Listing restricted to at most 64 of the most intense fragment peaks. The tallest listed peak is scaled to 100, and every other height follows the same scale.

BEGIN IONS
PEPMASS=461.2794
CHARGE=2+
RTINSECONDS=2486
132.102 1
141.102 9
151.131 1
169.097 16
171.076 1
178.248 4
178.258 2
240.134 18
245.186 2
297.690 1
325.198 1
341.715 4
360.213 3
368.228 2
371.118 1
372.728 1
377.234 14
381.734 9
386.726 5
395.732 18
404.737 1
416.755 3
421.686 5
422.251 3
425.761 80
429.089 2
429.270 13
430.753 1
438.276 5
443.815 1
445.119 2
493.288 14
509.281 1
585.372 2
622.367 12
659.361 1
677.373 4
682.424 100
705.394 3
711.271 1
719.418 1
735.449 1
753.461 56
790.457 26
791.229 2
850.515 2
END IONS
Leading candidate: APAPRPSLL
P(correct): 0.99
PTMs: none | Formula: C42H72N12O11 | Calculated monoisotopic mass: 920.5444 Da | Error: -0.1 ppm | From protein: Pre-mRNA-splicing factor ATP-dependent RNA helicase PRP16 (DHX38, Q92620) | Protein positions: 41-49 | Precursor neutral mass: 920.544 Da
Interpreted peaks: 132.102 = y1; 245.186 = y2; 429.270 = y4; 585.372 = y5; 682.424 = y6; 341.715 = y6^2+; 753.461 = y7; 377.234 = y7^2+; 850.515 = y8; 425.761 = y8^2+; 169.097 = b2; 240.134 = b3; 493.288 = b5; 677.373 = b7; 790.457 = b8; 395.732 = b8^2+; 735.449 = y7-H2O; 368.228 = y7-H2O^2+; 416.755 = y8-H2O^2+; 659.361 = b7-H2O; 386.726 = b8-H2O^2+; 141.102 = a2; 325.198 = int. APR; 422.251 = int. PAPR

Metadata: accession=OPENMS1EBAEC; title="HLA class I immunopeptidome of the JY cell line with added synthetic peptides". This sample is of Homo sapiens origin. Sample details: strain: JY cell line. Measurement was carried out with no protease digestion. The experiment used CID for fragmentation.